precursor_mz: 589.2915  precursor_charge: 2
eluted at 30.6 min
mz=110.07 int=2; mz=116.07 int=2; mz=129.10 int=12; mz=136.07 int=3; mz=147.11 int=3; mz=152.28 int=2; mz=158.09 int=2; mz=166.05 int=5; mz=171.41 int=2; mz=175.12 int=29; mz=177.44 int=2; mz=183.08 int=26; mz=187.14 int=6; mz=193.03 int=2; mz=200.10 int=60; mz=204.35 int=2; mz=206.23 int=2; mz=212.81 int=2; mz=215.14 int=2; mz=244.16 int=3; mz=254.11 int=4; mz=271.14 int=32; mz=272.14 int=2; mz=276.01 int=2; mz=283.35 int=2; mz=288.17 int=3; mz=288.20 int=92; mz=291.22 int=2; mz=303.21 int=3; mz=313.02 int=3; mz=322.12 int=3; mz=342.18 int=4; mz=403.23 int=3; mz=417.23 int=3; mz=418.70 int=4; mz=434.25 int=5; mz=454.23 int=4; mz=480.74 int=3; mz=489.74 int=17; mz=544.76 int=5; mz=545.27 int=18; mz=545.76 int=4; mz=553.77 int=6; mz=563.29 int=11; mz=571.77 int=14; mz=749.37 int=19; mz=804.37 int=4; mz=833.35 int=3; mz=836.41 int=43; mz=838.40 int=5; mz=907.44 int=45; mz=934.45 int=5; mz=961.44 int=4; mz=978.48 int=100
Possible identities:
1) AQAASWEMKR (prob. 99%)
PTMs: none; Formula: C50H80N16O15S; Calculated monoisotopic mass: 1176.5710 Da; Share of listed intensity explained: 69%; Backbone bonds with an ion: 9 of 9; From protein: MORC family CW-type zinc finger protein 1 (MORC1, Q86VD1); Neutral mass: 1176.568 Da; Residues the ladder does not order: none
Interpreted peaks: 158.09 y1-NH3; 175.12 y1; 183.08 b2-NH3; 200.10 b2; 254.11 b3-NH3; 271.14 b3; 303.21 y2; 342.18 b4; 417.23 y3-NH3; 418.70 y6^2+; 434.25 y3; 454.23 y7^2+; 480.74 y8-H2O^2+; 489.74 y8^2+; 544.76 y9-H2O^2+; 545.27 y9-NH3^2+; 553.77 y9^2+; 563.29 y4; 749.37 y5; 836.41 y6; 907.44 y7; 978.48 y8

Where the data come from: The sample under study is from Homo sapiens. Fragmentation by HCD.